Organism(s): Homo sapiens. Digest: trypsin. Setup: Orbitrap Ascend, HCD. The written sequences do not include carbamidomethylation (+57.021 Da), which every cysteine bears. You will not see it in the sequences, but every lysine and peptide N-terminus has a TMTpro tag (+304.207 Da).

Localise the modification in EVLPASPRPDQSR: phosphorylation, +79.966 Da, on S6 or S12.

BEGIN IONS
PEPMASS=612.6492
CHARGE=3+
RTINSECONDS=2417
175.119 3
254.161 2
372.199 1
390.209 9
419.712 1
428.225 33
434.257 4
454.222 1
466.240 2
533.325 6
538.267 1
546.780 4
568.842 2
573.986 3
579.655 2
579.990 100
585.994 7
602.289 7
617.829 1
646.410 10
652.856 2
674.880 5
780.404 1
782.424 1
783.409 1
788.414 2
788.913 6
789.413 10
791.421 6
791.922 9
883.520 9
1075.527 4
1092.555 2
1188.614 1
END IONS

EVLPAS[Phospho]PRPDQSR, with S6 as the site. ion(s): y3 at 390.209, y7++ at 428.225 and y5 at 602.289 | fits: S6 | does not fit: S12.

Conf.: 0.99
Explained peaks: 175.119 is y1 | 254.161 is internal PR | 372.199 is y3-H2O | 390.209 is y3 | 419.712 is y7-NH3++ | 428.225 is y7++ | 434.257 is b1 | 466.240 is internal PRPD | 533.325 is b2 | 546.780 is y10-H3PO4++ | 568.842 is b8-H3PO4++ | 579.990 is p-H3PO4+++ | 602.289 is y5 | 617.829 is b8++ | 646.410 is b3 | 652.856 is y12-H3PO4++ | 674.880 is b10-H3PO4++ | 782.424 is b12-H3PO4++ | 883.520 is b6-H3PO4 | 1092.555 is y10-H3PO4